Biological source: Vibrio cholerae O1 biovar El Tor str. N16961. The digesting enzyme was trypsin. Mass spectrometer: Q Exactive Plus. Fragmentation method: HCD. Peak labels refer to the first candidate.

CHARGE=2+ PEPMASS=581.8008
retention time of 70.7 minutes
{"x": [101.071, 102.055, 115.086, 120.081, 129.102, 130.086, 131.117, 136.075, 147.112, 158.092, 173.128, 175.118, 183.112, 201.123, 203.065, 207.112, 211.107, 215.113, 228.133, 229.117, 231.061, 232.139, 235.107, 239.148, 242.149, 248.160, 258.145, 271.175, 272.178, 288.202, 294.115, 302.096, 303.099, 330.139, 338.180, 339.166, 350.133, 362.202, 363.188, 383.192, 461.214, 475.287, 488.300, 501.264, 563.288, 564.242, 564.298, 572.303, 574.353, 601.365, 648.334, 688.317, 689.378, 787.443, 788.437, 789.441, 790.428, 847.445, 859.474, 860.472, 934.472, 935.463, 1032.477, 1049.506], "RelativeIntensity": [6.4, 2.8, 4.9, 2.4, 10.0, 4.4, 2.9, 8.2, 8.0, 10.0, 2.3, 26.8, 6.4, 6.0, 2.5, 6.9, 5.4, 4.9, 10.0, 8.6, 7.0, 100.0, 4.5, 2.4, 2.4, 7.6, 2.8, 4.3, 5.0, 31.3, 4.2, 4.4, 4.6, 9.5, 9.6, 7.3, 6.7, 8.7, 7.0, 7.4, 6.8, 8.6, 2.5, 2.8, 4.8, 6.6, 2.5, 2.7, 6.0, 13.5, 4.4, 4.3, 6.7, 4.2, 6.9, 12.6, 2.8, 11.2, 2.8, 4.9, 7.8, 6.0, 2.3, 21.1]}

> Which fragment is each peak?
147.112 -> y(1) +K | 248.160 -> y(2) +T | 362.202 -> y(3) +N | 475.287 -> y(4) +I | 574.353 -> y(5) +V | 689.378 -> y(6) +D | 790.428 -> y(7) +T | 847.445 -> y(8) +G | 934.472 -> y(9) +S | 1049.506 -> y(10) +N(+0.98) | 229.117 -> b(2) +LN(+0.98) | 688.317 -> b(7) | 129.102 -> y(1)-18 | 130.086 -> y(1)-17 | 1032.477 -> y(10)-17 | 211.107 -> b(2)-18 | 201.123 -> a(2)

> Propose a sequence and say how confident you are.
  LN(+0.98)SGTDVINTK (strong)

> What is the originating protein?
Ribosomal protein S6 modification protein-related protein (VC_2333, Q9KPN3), residues 96 to 106.

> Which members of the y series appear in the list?
y1, y2, y3, y4, y5, y6, y7, y8, y9 and y10.